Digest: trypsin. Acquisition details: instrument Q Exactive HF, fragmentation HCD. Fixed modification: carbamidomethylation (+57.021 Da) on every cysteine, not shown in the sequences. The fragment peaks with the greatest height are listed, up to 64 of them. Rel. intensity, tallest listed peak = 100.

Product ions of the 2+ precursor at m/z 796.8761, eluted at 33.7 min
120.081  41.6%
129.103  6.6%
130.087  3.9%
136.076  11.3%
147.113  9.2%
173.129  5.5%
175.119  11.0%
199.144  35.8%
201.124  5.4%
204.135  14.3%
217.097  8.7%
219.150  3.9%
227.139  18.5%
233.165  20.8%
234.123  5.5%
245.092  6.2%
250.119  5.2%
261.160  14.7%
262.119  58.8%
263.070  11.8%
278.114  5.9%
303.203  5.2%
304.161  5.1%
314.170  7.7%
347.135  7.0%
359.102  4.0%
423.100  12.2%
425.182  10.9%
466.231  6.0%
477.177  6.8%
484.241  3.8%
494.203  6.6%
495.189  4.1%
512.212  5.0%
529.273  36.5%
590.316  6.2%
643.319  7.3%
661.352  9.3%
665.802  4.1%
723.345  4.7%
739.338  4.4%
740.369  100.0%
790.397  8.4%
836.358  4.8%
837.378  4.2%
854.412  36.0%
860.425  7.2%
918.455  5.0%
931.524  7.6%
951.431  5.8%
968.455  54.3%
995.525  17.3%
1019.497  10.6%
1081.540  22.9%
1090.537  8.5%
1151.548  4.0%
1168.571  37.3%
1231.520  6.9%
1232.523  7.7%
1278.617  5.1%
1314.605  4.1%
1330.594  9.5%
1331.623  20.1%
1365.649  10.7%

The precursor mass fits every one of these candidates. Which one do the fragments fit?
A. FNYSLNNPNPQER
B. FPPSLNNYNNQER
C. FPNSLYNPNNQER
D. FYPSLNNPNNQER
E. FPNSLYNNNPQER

Option A. Matched b and y ions by option: 15 for A, 3 for B, 3 for C, 3 for D and 5 for E.

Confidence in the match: 0.99
Peak labels:
- imm. F, 120.08
- imm. Y, 136.08
- internal SL-CO, 173.13
- y1, 175.12
- internal SL, 201.12
- a2, 234.12
- b2-NH3, 245.09
- internal NY-CO, 250.12
- b2, 262.12
- internal NY, 278.11
- y2, 304.16
- b3, 425.18
- b4-H2O, 494.20
- b4-NH3, 495.19
- b4, 512.21
- y4, 529.27
- y5, 643.32
- y12++, 723.35
- b6, 739.34
- y6, 740.37
- b7-NH3, 836.36
- y7-NH3, 837.38
- y7, 854.41
- y8-NH3, 951.43
- y8, 968.46
- y9, 1081.54
- y10-NH3, 1151.55
- y10, 1168.57
- y11-NH3, 1314.61
- y11, 1331.62